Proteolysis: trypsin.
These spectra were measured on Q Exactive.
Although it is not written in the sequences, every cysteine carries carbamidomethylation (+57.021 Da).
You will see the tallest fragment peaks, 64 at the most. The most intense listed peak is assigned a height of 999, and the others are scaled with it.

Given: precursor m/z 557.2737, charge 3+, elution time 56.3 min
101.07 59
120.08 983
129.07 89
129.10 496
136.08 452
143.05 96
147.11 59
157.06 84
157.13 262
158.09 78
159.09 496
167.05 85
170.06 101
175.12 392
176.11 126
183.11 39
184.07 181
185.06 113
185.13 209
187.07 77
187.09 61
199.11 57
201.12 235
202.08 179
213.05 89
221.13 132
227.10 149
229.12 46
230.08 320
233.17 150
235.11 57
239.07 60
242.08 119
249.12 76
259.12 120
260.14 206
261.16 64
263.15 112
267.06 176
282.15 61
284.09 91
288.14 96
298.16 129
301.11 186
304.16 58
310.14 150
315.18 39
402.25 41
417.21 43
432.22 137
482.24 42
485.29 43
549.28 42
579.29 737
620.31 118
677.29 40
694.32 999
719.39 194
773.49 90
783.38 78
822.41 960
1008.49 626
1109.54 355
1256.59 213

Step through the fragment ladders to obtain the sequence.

For precursor m/z 557.2737 and charge 3+: neutral mass 1668.799 Da.

y ladder, starting at 19.018 for water plus a proton, read from the C-terminus:
y1 175.12: +156.10 = R
y2 304.16: +129.04 = E
y3 432.22: +128.06 = Q
y4 579.29: +147.07 = F
y5 694.32: +115.03 = D
y6 822.41: +128.09 = K
y7 1008.49: +186.08 = W
y8 1109.54: +101.05 = T
Mass difference, last y ion to MH+: 560.27 = a stretch that the mass alone does not identify

Reading the b ions from the N-terminus, with a proton (1.007) as the start:
b2 230.08: +229.07 = possibly D + N
b3 301.11: +71.03 = A

Across the two ladders, b 301.11 to the complement of y 1109.54: 260.16 = possibly F + L/I

The steps fix [229.07 Da]A[260.16 Da]TWKDFQER, where a mass stands for residues that they leave open.

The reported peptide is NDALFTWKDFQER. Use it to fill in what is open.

ND weighs 229.070, for the gap of 229.07.
LF weighs 260.152, for the gap of 260.16.
Its calculated mass is 1668.790 Da, and the precursor gives 1668.799.

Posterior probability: 0.99
Matched peaks: immonium Q 101.07 | immonium F 120.08 | int. AL-CO 157.13 | y1-NH3+ 158.09 | immonium W 159.09 | y1+ 175.12 | int. AL 185.13 | int. DA 187.07 | a2+ 202.08 | b2-NH3+ 213.05 | int. FT-CO 221.13 | b2+ 230.08 | int. LF-CO 233.17 | int. FT 249.12 | int. TW-CO 260.14 | int. LF 261.16 | b3-NH3+ 284.09 | int. TW 288.14 | b3+ 301.11 | y2+ 304.16 | int. WK 315.18 | y3+ 432.22 | y4+ 579.29 | y5-NH3+ 677.29 | y5+ 694.32 | y6+ 822.41 | y7+ 1008.49 | y8+ 1109.54